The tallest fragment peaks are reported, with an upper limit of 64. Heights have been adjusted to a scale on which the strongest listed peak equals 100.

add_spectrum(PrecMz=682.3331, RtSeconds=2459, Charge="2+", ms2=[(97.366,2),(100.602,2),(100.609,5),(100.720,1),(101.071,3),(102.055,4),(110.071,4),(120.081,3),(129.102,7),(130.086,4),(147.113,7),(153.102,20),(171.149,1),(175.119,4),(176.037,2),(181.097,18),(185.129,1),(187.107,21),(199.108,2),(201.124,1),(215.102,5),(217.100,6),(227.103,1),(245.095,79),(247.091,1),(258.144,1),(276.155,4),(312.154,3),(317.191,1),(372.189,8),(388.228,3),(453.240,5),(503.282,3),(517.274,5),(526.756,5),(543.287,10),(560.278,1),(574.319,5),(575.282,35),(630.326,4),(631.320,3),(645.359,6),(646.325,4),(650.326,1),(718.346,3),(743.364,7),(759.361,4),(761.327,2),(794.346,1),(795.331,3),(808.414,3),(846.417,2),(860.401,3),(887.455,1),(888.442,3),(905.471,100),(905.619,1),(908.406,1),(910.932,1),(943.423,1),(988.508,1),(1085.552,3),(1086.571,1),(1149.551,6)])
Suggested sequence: DVPM[+15.9949]PYAANLEK (99%)
Modifications: oxidation on M4
Formula: C60H94N14O20S
Precursor error: +2.0 ppm
Bonds covered: 9 of 11
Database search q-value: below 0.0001
Protein's organism: Paracoccus denitrificans
Neutral mass: 1362.652 Da
Stretches of unproven order: D1-V2, N9-L10
Matched peaks: 102.055 immonium E | 129.102 y1-H2O | 130.086 y1-NH3 | 147.113 y1 | 187.107 a2 | 215.102 b2 | 217.100 internal-PM[+15.9949]-CO | 245.095 internal-PM[+15.9949] | 258.144 y2-H2O | 276.155 y2 | 312.154 b3 | 453.240 y8²⁺ | 503.282 y4 | 526.756 y9²⁺ | 543.287 y10-CH4SO²⁺ | 574.319 y5 | 575.282 y10²⁺ | 630.326 internal-PYAANL | 645.359 y6 | 808.414 y7 | 887.455 y8-H2O | 888.442 y8-NH3 | 905.471 y8 | 988.508 y9-CH4SO | 1149.551 y10

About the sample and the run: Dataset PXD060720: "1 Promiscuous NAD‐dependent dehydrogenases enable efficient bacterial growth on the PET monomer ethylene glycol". Source species: Paracoccus denitrificans SD1. Sample conditions: material: cells. The digestion used trypsin. Run on Orbitrap Exploris 480, fragmented with HCD.